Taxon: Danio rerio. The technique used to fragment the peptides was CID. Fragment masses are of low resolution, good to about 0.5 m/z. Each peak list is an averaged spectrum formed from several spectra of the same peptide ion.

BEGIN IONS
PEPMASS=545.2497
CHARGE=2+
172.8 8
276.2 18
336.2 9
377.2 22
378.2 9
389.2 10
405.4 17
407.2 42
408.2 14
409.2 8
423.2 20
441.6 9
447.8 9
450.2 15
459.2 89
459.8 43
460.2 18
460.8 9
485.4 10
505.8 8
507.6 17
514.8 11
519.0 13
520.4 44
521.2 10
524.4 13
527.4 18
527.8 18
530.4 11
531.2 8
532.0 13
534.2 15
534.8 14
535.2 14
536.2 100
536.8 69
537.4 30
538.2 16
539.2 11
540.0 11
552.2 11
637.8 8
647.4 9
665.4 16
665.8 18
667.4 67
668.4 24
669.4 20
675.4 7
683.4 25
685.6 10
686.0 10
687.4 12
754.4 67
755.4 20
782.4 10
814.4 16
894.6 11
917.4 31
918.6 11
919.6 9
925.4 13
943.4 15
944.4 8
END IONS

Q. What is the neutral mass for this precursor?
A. From (m/z − 1.00728) × 2 we get 1088.485 Da.

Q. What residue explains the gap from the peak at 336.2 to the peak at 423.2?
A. Subtraction gives 87.0, which matches the residue mass of serine (S) (87.0).

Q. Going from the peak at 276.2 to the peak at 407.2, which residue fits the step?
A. The residue matching the gap of 131.0 is methionine (M), residue mass 131.0.

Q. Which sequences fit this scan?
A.
#1 GDYSFLMEK: confident, 99%

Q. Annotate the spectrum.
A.
276.2,y2
336.2,b3
389.2,y3-H2O
407.2,y3
408.2,y3 M+1
423.2,b4
459.2,y7^2
520.4,y4
536.2,parent-H2O^2
552.2,b5-H2O
665.4,b6-H2O
667.4,y5
668.4,y5 M+1
683.4,b6
754.4,y6
755.4,y6 M+1
814.4,b7
917.4,y7
918.6,y7 M+1
925.4,b8-H2O
943.4,b8
944.4,b8 M+1

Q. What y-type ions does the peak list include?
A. y2, y3, y4, y5, y6 and y7.

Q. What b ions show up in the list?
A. b3, b4, b6, b7 and b8.

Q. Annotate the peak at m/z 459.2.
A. The peak at m/z 459.2 is the ion y7^2, which here means the last 7 residues (YSFLMEK), charge 2+.